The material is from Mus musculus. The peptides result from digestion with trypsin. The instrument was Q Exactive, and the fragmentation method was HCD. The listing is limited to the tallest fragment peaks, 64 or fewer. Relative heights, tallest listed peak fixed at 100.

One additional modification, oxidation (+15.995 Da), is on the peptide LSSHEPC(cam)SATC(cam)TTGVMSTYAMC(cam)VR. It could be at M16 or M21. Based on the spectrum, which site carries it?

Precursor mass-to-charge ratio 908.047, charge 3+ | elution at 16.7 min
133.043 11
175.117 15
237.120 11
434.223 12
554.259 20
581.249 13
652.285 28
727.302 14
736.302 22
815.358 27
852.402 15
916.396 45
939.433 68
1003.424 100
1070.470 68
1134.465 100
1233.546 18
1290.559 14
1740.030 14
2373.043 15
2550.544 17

A fit to y5 at 652.285, y7 at 916.396 and y8 at 1003.424 is obtained with M21 and not with M16. M21 bears the modification, and the peptide is LSSHEPC(cam)SATC(cam)TTGVMSTYAM(ox)C(cam)VR.

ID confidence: very strong, 99%
Fragment matches:
- 175.117: y1
- 434.223: y3
- 581.249: y4
- 652.285: y5
- 815.358: y6
- 916.396: y7
- 1003.424: y8
- 1134.465: y9
- 1233.546: y10
- 1290.559: y11
- 554.259: b5
- 1070.470: b10
- 852.402: y7-CH4SO
- 939.433: y8-CH4SO
- 736.302: b14-H2O^2
- 133.043: C(cam) immonium